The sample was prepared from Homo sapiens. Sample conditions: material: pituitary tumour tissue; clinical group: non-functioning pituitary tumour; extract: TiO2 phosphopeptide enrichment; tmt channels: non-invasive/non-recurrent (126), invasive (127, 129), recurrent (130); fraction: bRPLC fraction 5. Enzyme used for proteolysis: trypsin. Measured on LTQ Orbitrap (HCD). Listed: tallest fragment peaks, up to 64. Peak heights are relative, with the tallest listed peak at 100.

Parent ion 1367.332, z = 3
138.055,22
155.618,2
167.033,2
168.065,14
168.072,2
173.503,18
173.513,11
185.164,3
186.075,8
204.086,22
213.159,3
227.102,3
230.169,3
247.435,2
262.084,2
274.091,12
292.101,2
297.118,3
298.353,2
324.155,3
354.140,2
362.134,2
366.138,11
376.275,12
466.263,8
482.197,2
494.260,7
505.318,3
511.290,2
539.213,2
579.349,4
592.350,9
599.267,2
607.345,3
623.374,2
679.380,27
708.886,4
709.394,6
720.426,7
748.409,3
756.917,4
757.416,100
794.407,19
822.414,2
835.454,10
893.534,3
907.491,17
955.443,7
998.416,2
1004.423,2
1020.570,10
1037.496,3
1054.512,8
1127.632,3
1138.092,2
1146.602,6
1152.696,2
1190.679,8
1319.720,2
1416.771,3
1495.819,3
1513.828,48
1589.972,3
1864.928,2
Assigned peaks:
- 227.10: internal PE
- 230.17: cleaved tag
- 262.08: internal TC(+57.02)
- 324.16: internal PPE
- 376.28: y(1)
- 494.26: internal PPEGL
- 505.32: y(2)
- 592.35: y(3)
- 599.27: internal PSADEV
- 607.35: internal PPEGLL
- 623.37: internal PEGLLL
- 679.38: y(4)
- 708.89: y(11) 2+
- 709.39: y(11) 2+ isotope
- 748.41: y(12)-H2O 2+
- 757.42: y(12) 2+
- 794.41: y(5)
- 907.49: y(6)
- 1020.57: y(7)
- 1190.68: y(9)
- 1319.72: y(10)
- 1416.77: y(11)
- 1495.82: y(12)-H2O
- 1513.83: y(12)
Top candidate: (+229.16)-EGQGQGADVGPSADEVNNNTC(+57.02)SAVPPEGLLLDSSEK(+229.16)
Match probability: 90%
Modified residues: a TMT 6/10/11-plex tag on the N-terminus, carbamidomethylation on C21 and a TMT 6/10/11-plex tag on K36
Elemental formula: C164[13C]8H277N45[15N]2O66S
Bonds covered: 11 of 35
Organism: Homo sapiens
Neutral mass: 4098.974 Da